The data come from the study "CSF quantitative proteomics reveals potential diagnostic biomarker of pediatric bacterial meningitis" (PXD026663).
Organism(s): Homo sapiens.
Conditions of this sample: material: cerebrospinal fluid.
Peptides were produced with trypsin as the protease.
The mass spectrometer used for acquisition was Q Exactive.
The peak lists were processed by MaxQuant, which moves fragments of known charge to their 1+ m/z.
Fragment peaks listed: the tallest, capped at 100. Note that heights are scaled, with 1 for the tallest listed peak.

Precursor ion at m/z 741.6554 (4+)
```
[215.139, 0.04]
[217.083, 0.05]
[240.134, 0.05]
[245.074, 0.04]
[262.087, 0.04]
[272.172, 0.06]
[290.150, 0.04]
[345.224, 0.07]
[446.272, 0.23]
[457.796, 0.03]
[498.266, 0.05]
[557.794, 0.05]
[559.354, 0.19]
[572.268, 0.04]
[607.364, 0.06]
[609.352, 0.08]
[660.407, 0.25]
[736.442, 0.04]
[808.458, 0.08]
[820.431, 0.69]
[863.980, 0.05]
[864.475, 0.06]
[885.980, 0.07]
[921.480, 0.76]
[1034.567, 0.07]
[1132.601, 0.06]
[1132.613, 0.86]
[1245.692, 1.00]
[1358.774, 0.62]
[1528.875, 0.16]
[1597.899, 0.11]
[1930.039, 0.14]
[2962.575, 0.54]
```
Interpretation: LSLHRPALEDLLLGSEANLTC(cam)TLTGLR (very strong, 99%)
Elemental formula: C128H219N37O41S; Theoretical neutral mass: 2962.5910 Da; Bonds covered: 14 of 26
Marked peaks: 345.224 -> y3, 446.272 -> y4, 559.354 -> y5, 660.407 -> y6, 820.431 -> y7, 921.480 -> y8, 1034.567 -> y9, 607.364 -> b5, 1132.613 -> b10, 1245.692 -> b11, 1358.774 -> b12, 736.442 -> b13++, 1528.875 -> b14, 808.458 -> b15++, 1930.039 -> b18, 1597.899 -> b15-H2O, 863.980 -> b16-H2O++, 864.475 -> b16-NH3++, 215.139 -> internal LT, 217.083 -> internal SE, 245.074 -> internal ED, 262.087 -> internal TC(cam)